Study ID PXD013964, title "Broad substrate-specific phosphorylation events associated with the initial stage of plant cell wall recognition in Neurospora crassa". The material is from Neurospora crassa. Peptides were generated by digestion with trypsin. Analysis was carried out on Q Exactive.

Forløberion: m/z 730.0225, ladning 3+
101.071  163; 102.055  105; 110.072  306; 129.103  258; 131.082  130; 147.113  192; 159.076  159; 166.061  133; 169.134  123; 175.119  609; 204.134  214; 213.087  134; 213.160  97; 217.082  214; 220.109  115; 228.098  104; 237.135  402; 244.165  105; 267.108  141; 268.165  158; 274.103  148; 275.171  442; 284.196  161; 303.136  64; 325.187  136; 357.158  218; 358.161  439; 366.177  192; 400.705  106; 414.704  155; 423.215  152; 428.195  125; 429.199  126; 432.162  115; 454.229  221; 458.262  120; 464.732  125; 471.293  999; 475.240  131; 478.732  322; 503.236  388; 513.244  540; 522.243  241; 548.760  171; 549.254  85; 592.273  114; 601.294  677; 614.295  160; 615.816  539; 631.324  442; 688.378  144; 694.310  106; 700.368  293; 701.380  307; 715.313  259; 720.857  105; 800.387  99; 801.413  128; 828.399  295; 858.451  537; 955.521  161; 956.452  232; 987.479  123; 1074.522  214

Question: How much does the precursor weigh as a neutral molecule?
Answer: The value is 2187.046 Da, the product of (m/z − 1.00728) and 3.

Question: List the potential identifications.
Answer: VHEHPDLQSASEGAVC[Carbamidomethyl]PVAGK
ID confidence: 99%

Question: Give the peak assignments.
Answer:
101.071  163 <imm(Q)>; 102.055  105 <imm(E)>; 110.072  306 <imm(H)>; 129.103  258 <y1-18>; 131.082  130 <internal SA-28>; 147.113  192 <y1>; 159.076  159 <internal SA>; 166.061  133 <unknown>; 169.134  123 <unknown>; 175.119  609 <unknown>; 204.134  214 <y2>; 213.087  134 <internal PD>; 213.160  97 <unknown>; 217.082  214 <internal SE>; 220.109  115 <unknown>; 228.098  104 <unknown>; 237.135  402 <b2>; 244.165  105 <unknown>; 267.108  141 <internal HE>; 268.165  158 <internal PVA>; 274.103  148 <internal SEG>; 275.171  442 <y3>; 284.196  161 <unknown>; 303.136  64 <unknown>; 325.187  136 <internal PVAG>; 357.158  218 <internal VC[Carbamidomethyl]P>; 358.161  439 <b6^2>; 366.177  192 <b3>; 400.705  106 <unknown>; 414.704  155 <b7^2>; 423.215  152 <unknown>; 428.195  125 <internal AVC[Carbamidomethyl]P>; 429.199  126 <unknown>; 432.162  115 <unknown>; 454.229  221 <internal PDLQ>; 458.262  120 <unknown>; 464.732  125 <unknown>; 471.293  999 <y5>; 475.240  131 <a4>; 478.732  322 <b8^2>; 503.236  388 <b4>; 513.244  540 <b9-18^2>; 522.243  241 <b9^2>; 548.760  171 <b10-18^2>; 549.254  85 <b10-17^2>; 592.273  114 <b11-18^2>; 601.294  677 <unknown>; 614.295  160 <y6-17>; 615.816  539 <unknown>; 631.324  442 <y6>; 688.378  144 <unknown>; 694.310  106 <b13^2>; 700.368  293 <unknown>; 701.380  307 <unknown>; 715.313  259 <b6>; 720.857  105 <unknown>; 800.387  99 <unknown>; 801.413  128 <unknown>; 828.399  295 <b7>; 858.451  537 <y9>; 955.521  161 <unknown>; 956.452  232 <b8>; 987.479  123 <y10>; 1074.522  214 <y11>

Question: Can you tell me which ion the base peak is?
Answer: m/z 471.293 = y5; the last 5 residues (PVAGK), charge 1+.